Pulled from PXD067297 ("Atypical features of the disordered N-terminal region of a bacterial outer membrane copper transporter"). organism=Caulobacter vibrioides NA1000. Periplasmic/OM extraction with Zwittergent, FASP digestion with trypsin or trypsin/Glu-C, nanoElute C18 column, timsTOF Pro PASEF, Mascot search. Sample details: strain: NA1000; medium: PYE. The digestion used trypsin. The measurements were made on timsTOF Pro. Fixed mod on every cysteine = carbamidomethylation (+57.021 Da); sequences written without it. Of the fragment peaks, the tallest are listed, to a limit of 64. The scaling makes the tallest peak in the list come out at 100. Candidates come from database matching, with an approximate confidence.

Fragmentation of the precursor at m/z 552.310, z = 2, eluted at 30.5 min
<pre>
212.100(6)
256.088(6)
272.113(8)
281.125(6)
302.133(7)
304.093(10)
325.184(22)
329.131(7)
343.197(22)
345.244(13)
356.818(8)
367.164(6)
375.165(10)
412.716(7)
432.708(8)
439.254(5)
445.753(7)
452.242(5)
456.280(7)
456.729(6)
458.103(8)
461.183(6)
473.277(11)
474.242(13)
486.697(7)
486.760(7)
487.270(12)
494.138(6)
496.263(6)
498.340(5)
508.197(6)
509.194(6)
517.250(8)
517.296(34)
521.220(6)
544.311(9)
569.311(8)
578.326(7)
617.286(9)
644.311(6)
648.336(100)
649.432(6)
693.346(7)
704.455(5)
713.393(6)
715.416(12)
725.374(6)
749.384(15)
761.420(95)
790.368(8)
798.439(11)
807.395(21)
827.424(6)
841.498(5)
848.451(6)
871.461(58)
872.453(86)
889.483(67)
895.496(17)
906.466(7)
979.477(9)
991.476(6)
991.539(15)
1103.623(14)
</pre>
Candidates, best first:
- ITQIMGDVVK - high, 99%
Formula: C48H86N12O15S; Intensity explained: 55%; Bond coverage: 4 of 9; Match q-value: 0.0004; Source protein: Methylmalonyl-CoA mutase MeaA-like protein (CCNA_03177, A0A0H3CCK3); Location: 643-652; Taxon: Caulobacter vibrioides; Neutral mass: 1102.605 Da
Assignments:
| m/z | ion |
|---|---|
| 517.296 | y5 |
| 648.336 | y6 +M |
| 761.420 | y7 +I |
| 889.483 | y8 +Q |
| 343.197 | b3 +ITQ |
| 456.280 | b4 +I |
| 871.461 | y8-H2O |
| 872.453 | y8-NH3 |
| 486.760 | y9-H2O++ |
| 325.184 | b3-H2O |
| 439.254 | b4-NH3 |
| 569.311 | b5-H2O |
| 304.093 | internal MGD |